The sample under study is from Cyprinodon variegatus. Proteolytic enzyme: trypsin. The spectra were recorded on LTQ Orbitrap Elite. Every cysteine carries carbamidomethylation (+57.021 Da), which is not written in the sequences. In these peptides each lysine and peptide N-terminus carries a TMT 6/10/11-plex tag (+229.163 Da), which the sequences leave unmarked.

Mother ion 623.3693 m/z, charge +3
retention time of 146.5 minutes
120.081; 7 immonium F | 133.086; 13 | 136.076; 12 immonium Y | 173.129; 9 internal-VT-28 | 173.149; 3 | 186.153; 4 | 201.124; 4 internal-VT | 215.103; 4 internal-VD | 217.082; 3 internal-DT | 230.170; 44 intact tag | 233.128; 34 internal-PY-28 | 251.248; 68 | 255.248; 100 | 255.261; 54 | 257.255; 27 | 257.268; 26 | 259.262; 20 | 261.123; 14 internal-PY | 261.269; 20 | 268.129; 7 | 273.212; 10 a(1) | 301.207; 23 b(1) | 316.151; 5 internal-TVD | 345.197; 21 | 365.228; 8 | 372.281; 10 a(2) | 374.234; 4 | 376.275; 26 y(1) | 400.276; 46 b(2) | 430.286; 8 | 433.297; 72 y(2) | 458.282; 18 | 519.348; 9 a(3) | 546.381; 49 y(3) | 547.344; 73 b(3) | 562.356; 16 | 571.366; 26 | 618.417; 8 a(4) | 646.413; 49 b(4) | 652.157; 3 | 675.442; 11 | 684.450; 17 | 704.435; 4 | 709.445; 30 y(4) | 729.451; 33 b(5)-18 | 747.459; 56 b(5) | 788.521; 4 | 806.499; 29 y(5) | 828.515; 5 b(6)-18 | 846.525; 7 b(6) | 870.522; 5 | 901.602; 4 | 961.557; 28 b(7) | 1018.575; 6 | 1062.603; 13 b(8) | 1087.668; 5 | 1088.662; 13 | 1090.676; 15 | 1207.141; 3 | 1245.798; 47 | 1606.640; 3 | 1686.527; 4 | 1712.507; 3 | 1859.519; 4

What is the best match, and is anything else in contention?
AVFVTVDTPYLGK
Certainty: almost certain
Competing matches: n/a

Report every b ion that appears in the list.
b1, b2, b3, b4, b5, b6, b7 and b8.

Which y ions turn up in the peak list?
y1, y2, y3, y4 and y5.

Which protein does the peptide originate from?
(S)-2-hydroxy-acid oxidase (A0A3Q2CDN7), residues 159 to 171.

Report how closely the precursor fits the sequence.
Error 0.0 ppm vs. calculated m/z 623.3693.